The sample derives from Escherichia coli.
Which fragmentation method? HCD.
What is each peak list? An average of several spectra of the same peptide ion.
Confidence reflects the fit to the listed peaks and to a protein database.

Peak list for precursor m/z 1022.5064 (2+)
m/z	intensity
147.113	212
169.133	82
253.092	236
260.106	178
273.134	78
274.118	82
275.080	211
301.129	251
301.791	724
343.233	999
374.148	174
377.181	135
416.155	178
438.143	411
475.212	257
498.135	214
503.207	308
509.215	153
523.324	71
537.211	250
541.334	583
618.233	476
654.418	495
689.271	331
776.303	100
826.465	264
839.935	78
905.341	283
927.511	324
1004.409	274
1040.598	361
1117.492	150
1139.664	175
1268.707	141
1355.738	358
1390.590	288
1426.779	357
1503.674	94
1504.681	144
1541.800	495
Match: AMYHDASEVLTGDLPTPVK [99%]
Theoretical neutral mass: 2042.9983 Da
Backbone bonds with an ion: 13 of 18
Taxon: Escherichia coli
Order not fixed by the main ion series: A1-Y3, G12-D13, P15-T16, P17-V18
Marked peaks:
ion	m/z
y1	147.11
HD internal	253.09
YH-CO internal	273.13
YH internal	301.13
y3	343.23
YHD internal	416.16
a4	475.21
b4	503.21
y5-H2O	523.32
y5	541.33
b5	618.23
y6	654.42
b6	689.27
b7	776.30
y8	826.47
y16²⁺	839.94
b8	905.34
y9	927.51
b9	1004.41
y10	1040.60
b10	1117.49
y11	1139.66
y12	1268.71
y13	1355.74
b13	1390.59
y14	1426.78
b14	1503.67
b14 isotope	1504.68
y15	1541.80